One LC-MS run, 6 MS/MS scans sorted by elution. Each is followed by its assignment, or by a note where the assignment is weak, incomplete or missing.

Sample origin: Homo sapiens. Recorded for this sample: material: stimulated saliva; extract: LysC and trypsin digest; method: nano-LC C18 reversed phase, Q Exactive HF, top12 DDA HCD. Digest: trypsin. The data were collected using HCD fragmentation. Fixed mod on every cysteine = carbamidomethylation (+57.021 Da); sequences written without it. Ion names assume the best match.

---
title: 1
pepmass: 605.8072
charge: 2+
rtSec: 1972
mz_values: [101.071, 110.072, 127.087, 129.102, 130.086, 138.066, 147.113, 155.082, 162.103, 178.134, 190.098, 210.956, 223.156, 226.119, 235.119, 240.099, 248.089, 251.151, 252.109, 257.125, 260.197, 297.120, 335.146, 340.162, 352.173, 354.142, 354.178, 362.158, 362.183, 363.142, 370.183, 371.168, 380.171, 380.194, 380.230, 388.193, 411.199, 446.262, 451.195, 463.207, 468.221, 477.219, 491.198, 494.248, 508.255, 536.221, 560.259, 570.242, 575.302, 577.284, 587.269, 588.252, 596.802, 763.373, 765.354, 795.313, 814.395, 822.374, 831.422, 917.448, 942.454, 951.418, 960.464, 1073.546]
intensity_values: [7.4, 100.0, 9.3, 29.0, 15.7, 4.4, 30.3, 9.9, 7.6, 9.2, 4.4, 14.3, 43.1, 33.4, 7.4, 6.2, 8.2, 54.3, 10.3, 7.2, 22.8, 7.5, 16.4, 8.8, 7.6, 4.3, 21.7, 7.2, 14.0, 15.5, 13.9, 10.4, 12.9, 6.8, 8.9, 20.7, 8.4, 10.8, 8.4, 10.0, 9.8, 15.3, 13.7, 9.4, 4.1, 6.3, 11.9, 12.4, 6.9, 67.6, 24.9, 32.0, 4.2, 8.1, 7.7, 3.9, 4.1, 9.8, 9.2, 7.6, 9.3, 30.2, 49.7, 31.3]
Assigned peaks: y1 +K (147.113) | y2 +L (260.197) | y4 +GQ(deam) (446.262) | y5 +E (575.302) | y7 +QQ (831.422) | y8 +E (960.464) | y9 +L (1073.546) | b2 +HL (251.151) | b3 +E (380.194) | b4 +Q (508.255) | b6 +QE (765.354) | b7 +G (822.374) | b8 +Q(deam) (951.418) | y1-H2O (129.102) | y1-NH3 (130.086) | y7-NH3 (814.395) | y8-H2O (942.454) | b3-H2O (362.183) | a2 (223.156) | parent-H2O(2+) (596.802) | internal-QQ (257.125) | imm(Q) (101.071) | imm(H) (110.072)
Suggested sequence: HLEQQEGQ(deam)LK (0.99)

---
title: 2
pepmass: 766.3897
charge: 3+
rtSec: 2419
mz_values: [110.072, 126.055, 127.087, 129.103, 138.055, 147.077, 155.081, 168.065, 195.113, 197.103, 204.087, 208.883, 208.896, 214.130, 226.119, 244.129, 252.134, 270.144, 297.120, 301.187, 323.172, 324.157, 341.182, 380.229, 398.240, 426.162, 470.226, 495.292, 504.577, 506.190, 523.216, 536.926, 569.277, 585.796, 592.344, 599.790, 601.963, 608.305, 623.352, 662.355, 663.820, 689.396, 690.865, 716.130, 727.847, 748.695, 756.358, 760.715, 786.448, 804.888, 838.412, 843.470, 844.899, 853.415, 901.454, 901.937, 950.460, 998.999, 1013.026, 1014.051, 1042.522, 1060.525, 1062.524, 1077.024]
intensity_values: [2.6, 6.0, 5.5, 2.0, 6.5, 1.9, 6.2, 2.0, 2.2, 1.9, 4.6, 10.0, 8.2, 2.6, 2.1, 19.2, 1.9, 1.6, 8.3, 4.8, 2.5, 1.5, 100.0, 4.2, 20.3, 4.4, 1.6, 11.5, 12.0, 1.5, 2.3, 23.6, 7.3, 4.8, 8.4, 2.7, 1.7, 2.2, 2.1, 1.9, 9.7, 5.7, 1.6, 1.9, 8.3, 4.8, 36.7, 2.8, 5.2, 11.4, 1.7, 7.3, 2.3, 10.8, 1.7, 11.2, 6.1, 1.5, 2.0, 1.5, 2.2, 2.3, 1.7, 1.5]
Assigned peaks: y3 +PGK (301.187) | y4 +P (398.240) | y5 +P (495.292) | y6 +P (592.344) | y7 +P (689.396) | y8 +P (786.448) | y9 +G (843.470) | y18(2+) (901.454) | y21(2+) +PQG (1042.522) | b2 +GR (214.130) | b12(2+) (599.790) | b13(2+) +Q (663.820) | b14(2+) +Q (727.847) | b15(2+) +G (756.358) | b16(2+) +P (804.888) | b17(2+) +P (853.415) | b18(2+) +P (901.937) | b19(2+) +P (950.460) | b20(2+) +P (998.999) | y1-H2O (129.103) | y4-H2O (380.229) | b2-NH3 (197.103) | b17-NH3(2+) (844.899) | parent-NH3(3+) (760.715) | internal-GPP (252.134) | internal-PPQ(deam) (324.157) | imm(H) (110.072)
Suggested sequence: GRPQGPPQ(deam)QGGHQQGPPPPPPGK (0.35) or GRPQGPPQQ(deam)GGHQQGPPPPPPGK (0.30) or GRPQGPPQQGGHQ(deam)QGPPPPPPGK (0.25) or GRPQ(deam)GPPQQGGHQQGPPPPPPGK (0.05)
Too few site-determining ions to place the modification firmly.

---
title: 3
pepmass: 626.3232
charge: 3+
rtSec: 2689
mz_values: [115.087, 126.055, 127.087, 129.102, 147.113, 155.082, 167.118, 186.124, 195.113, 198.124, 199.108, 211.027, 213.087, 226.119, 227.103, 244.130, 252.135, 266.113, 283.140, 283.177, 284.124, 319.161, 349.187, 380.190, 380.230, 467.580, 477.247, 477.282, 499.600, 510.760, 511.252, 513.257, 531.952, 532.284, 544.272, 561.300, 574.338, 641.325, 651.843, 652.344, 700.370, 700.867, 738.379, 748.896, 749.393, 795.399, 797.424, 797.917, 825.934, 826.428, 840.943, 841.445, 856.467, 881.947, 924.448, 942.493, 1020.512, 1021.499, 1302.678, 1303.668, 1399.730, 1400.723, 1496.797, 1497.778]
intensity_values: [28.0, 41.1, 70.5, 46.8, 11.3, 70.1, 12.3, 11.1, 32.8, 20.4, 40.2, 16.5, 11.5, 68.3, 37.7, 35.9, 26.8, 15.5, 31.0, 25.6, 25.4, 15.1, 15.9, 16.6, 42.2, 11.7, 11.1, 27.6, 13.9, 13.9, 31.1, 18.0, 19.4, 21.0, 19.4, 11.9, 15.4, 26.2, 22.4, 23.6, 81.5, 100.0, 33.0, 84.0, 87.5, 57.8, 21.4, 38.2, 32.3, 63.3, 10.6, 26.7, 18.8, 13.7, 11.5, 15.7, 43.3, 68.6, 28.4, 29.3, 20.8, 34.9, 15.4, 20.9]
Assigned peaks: y1 +K (147.113) | y3 +GD (319.161) | y5 +PQ (544.272) | y6 +P (641.325) | y7 +P (738.379) | y8 +G (795.399) | y9 +Q(deam) (924.448) | y10 +P (1021.499) | y10(2+) (511.252) | y13 +PGK (1303.668) | y13(2+) (652.344) | y14 +P (1400.723) | y14(2+) (700.867) | y15 +P (1497.778) | y15(2+) (749.393) | y16(2+) +P (797.917) | y16(3+) (532.284) | y17(2+) +G (826.428) | b2 +PQ (226.119) | b3 +G (283.140) | b4 +P (380.190) | b5 +P (477.247) | b9 (856.467) | y1-H2O (129.102) | y2-H2O (244.130) | y18-NH3(2+) (881.947) | b3-NH3 (266.113) | b12-H2O(2+) (561.300) | a2 (198.124) | internal-GP-CO (127.087) | internal-GP (155.082) | internal-PP-CO (167.118) | internal-GK (186.124) | internal-PP (195.113) | internal-PQ(deam)-CO (199.108) | internal-PQ(deam) (227.103) | internal-GPP (252.135) | internal-PGK (283.177) | internal-PQ(deam)G (284.124) | internal-GPPP (349.187) | internal-PPGK (380.230) | internal-PPPGK (477.282) | internal-PPPPGK (574.338)
Suggested sequence: PQGPPPPGKPQ(deam)GPPPQGDK (0.90) or PQGPPPPGKPQGPPPQGDK isolated at M+1 (0.05)

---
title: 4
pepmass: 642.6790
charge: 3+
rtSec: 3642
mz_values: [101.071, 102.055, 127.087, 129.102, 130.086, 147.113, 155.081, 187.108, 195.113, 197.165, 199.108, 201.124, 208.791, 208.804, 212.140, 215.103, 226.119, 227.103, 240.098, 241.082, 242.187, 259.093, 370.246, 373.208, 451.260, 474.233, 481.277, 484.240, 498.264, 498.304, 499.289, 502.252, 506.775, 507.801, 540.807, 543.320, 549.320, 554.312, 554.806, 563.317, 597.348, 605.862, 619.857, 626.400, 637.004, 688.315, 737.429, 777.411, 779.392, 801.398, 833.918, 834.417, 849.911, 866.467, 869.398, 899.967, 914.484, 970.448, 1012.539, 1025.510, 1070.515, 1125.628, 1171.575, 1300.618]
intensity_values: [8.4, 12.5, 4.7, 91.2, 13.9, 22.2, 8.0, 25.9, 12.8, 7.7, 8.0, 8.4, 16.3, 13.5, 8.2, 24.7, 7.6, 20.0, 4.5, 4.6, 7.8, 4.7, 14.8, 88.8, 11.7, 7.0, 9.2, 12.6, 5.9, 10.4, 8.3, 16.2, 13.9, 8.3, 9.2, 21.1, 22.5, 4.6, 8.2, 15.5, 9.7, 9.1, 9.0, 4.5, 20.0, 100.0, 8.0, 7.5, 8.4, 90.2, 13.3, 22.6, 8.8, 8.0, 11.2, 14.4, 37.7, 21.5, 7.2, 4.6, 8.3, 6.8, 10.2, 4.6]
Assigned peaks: y1 +K (147.113) | y3 +PE (373.208) | y3(2+) (187.108) | y4 +E (502.252) | y6 +GE (688.315) | y7 +L (801.398) | y8 +L (914.484) | y10 +EQ (1171.575) | y11 +E (1300.618) | b2 +KL (242.187) | b3 +Q (370.246) | b4 +Q (498.304) | b5 +K (626.400) | b8 +EEQ (1012.539) | b8(2+) (506.775) | b9 +L (1125.628) | b9(2+) (563.317) | b10(2+) +L (619.857) | b13(2+) +GEE (777.411) | y1-H2O (129.102) | y1-NH3 (130.086) | y4-H2O (484.240) | y9-NH3 (1025.510) | y14-H2O(2+) (833.918) | y14-NH3(2+) (834.417) | b4-NH3 (481.277) | b6-H2O (737.429) | b7-H2O (866.467) | b8-NH3(2+) (498.264) | b9-H2O(2+) (554.312) | b9-NH3(2+) (554.806) | parent-NH3(3+) (637.004) | internal-EP-CO (199.108) | internal-EP (227.103) | internal-EE-H2O (241.082) | internal-EE (259.093) | imm(Q) (101.071) | imm(E) (102.055)
Suggested sequence: KLQQKEEQLLGEEPEK (0.99)

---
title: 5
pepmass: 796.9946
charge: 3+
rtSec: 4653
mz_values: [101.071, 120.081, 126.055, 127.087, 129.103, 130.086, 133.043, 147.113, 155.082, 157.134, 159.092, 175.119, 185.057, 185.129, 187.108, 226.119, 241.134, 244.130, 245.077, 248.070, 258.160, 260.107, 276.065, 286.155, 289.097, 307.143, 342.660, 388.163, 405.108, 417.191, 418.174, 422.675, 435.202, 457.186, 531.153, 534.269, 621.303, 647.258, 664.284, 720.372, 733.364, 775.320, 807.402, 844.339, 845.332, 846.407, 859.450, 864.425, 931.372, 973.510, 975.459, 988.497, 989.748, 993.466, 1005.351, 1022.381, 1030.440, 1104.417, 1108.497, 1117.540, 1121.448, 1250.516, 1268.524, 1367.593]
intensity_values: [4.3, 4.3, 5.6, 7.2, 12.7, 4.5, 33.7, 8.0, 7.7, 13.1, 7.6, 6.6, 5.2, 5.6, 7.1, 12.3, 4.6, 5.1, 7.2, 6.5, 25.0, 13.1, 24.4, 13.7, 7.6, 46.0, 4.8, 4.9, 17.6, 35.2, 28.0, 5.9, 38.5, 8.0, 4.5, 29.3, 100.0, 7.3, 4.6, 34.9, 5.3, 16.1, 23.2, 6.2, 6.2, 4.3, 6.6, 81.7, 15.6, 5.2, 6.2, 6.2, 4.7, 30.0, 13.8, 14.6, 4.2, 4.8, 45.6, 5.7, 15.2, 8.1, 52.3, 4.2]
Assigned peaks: y1 +K (147.113) | y2 +C (307.143) | y3 +Q (435.202) | y4 +V (534.269) | y5 +S (621.303) | y6 +V (720.372) | y7 +S (807.402) | y8 +G (864.425) | y9 +E (993.466) | y10 +D (1108.497) | y11 +C (1268.524) | y12 +V (1367.593) | b2 +WV (286.155) | b5 +SNC (647.258) | b6 +Q (775.320) | b8 +SC (1022.381) | b9 +V (1121.448) | y1-H2O (129.103) | y1-NH3 (130.086) | y3-H2O (417.191) | y3-NH3 (418.174) | y8-H2O (846.407) | y9-H2O (975.459) | y11-H2O (1250.516) | b7-H2O (844.339) | b7-NH3 (845.332) | b8-NH3 (1005.351) | b9-NH3 (1104.417) | a2 (258.160) | internal-VS (187.108) | internal-GSV-H2O (226.119) | internal-GSV (244.130) | internal-DE (245.077) | internal-SC (248.070) | internal-CV (260.107) | internal-CD (276.065) | internal-CQ (289.097) | internal-VQC (388.163) | internal-CDE (405.108) | imm(Q) (101.071) | imm(C(cam)) (133.043) | imm(W) (159.092)
Suggested sequence: WVSNCQSCVCDEGSVSVQCK (0.99)

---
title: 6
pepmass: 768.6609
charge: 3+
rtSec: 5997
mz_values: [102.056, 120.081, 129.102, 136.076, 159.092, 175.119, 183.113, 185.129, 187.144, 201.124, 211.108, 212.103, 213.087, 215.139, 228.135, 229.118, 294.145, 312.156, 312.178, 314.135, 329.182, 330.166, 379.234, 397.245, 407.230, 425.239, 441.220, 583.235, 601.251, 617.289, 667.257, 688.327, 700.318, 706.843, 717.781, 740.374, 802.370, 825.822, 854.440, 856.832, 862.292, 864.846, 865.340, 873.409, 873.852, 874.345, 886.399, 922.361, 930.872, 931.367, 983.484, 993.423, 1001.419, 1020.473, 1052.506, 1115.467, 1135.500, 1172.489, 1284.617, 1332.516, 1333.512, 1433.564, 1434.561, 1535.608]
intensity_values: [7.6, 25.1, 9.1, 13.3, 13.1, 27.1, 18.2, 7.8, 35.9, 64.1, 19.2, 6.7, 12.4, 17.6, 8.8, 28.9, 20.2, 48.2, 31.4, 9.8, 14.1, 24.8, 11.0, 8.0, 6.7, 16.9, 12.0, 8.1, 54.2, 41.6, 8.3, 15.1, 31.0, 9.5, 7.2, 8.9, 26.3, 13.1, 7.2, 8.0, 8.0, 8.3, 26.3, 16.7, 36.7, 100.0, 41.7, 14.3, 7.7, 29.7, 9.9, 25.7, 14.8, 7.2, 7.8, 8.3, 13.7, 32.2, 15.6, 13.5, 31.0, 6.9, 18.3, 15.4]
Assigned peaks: y1 +R (175.119) | y2 +H (312.178) | y3 +E (441.220) | y4 +C (601.251) | y5 +V (700.318) | y6 +W (886.399) | y7 +D (1001.419) | y10 +CGN(deam) (1333.512) | y10(2+) (667.257) | y11 +T (1434.561) | y11(2+) (717.781) | y12 +T (1535.608) | y13(2+) +D (825.822) | y14(2+) +P (874.345) | y15(2+) +N (931.367) | b2 +EV (229.118) | b3 +T (330.166) | y14-H2O(2+) (865.340) | y15-H2O(2+) (922.361) | b2-H2O (211.108) | b3-H2O (312.156) | b4-H2O (425.239) | a1 (102.056) | a2 (201.124) | internal-TI-CO (187.144) | internal-NP (212.103) | internal-PD (213.087) | internal-TI (215.139) | internal-IN (228.135) | internal-PDT (314.135) | internal-TIN (329.182) | imm(W) (159.092)
Suggested sequence: EVTINPDTTCGN(deam)DWVCEHR (0.70) or EVTIN(deam)PDTTCGNDWVCEHR (0.30)
Too few site-determining ions to place the modification firmly.